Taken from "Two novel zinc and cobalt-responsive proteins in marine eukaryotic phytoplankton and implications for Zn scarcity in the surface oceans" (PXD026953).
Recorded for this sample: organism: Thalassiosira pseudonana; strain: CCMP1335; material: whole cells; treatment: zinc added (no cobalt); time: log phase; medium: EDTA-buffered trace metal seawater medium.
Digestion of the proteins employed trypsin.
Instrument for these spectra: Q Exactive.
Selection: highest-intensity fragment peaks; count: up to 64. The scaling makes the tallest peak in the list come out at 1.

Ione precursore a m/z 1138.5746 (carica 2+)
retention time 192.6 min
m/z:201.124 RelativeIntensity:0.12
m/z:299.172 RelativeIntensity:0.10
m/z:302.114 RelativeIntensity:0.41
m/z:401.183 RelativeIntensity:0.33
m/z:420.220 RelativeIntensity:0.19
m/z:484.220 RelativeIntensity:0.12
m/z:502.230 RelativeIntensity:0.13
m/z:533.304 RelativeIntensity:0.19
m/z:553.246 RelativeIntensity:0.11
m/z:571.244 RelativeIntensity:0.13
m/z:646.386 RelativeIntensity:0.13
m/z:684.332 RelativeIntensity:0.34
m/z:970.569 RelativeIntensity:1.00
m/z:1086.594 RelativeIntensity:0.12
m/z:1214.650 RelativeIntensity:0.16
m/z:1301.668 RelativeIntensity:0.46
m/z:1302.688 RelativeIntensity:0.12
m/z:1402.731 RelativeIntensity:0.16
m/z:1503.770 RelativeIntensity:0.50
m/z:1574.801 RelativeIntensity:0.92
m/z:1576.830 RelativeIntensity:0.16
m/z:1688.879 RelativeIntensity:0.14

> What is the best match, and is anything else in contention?
DWVTSIATTSEDPNLILSASR
Match confidence: firm

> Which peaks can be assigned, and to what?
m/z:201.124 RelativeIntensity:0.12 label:int. VT
m/z:299.172 RelativeIntensity:0.10 label:?
m/z:302.114 RelativeIntensity:0.41 label:b2
m/z:401.183 RelativeIntensity:0.33 label:b3
m/z:420.220 RelativeIntensity:0.19 label:y4
m/z:484.220 RelativeIntensity:0.12 label:b4-H2O
m/z:502.230 RelativeIntensity:0.13 label:b4
m/z:533.304 RelativeIntensity:0.19 label:y5
m/z:553.246 RelativeIntensity:0.11 label:?
m/z:571.244 RelativeIntensity:0.13 label:?
m/z:646.386 RelativeIntensity:0.13 label:y6
m/z:684.332 RelativeIntensity:0.34 label:b6-H2O
m/z:970.569 RelativeIntensity:1.00 label:y9
m/z:1086.594 RelativeIntensity:0.12 label:?
m/z:1214.650 RelativeIntensity:0.16 label:?
m/z:1301.668 RelativeIntensity:0.46 label:y12
m/z:1302.688 RelativeIntensity:0.12 label:?
m/z:1402.731 RelativeIntensity:0.16 label:?
m/z:1503.770 RelativeIntensity:0.50 label:y14
m/z:1574.801 RelativeIntensity:0.92 label:y15
m/z:1576.830 RelativeIntensity:0.16 label:?
m/z:1688.879 RelativeIntensity:0.14 label:?

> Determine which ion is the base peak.
m/z 970.569 is y9: the last 9 residues (PNLILSASR), charge 1+.

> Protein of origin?
Guanine nucleotide binding protein beta subunit-like protein (THAPSDRAFT_26063, B8BQ72, Thalassiosira pseudonana), residues 16 to 36.

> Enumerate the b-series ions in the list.
b2, b3 and b4.

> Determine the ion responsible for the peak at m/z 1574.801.
m/z 1574.801 = y15; the last 15 residues (ATTSEDPNLILSASR), charge 1+.